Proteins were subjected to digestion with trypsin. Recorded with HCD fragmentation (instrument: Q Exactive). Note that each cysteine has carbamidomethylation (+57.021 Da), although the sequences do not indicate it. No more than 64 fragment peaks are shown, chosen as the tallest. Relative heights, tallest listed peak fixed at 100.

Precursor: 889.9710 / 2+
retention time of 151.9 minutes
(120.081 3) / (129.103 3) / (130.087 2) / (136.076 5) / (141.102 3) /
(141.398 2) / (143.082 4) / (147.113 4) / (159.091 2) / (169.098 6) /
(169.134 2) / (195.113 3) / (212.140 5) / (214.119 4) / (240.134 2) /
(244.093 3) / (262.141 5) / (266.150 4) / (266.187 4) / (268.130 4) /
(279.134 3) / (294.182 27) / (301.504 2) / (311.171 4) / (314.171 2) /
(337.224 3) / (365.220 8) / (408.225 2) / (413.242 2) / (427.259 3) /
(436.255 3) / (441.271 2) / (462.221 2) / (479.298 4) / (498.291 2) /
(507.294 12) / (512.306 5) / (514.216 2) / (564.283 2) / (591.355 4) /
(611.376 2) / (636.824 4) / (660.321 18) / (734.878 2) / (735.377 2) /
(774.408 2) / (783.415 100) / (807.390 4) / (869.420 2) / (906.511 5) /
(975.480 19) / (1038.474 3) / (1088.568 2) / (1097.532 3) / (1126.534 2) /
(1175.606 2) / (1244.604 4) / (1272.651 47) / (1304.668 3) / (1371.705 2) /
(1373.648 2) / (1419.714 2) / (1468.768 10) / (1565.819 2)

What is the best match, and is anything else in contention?
AAAPPVPSLPAFPTAEDK (confidence 0.99)

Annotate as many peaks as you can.
120.08 imm. F; 129.10 y1-H2O; 130.09 y1-NH3; 141.10 internal AP-CO; 143.08 b2; 147.11 y1; 169.10 internal AP; 195.11 internal PP; 214.12 b3; 240.13 internal AAP; 262.14 y2; 266.15 internal APP; 294.18 internal PPV; 311.17 b4; 365.22 internal APPV; 408.23 b5; 462.22 y4; 479.30 a6; 507.29 b6; 514.22 internal PTAED; 591.36 internal PPVPSL; 636.82 y12++; 660.32 y6; 774.41 y15-H2O++; 783.42 y15++; 807.39 y7; 975.48 y9; 1088.57 y10; 1175.61 y11; 1272.65 y12; 1371.71 y13; 1468.77 y14; 1565.82 y15
Likely also present: DAGYEFDICFTSVQK (2+), giving 244.09 b3; 869.42 y7; 1097.53 y9; 1244.60 y10; 1373.65 y11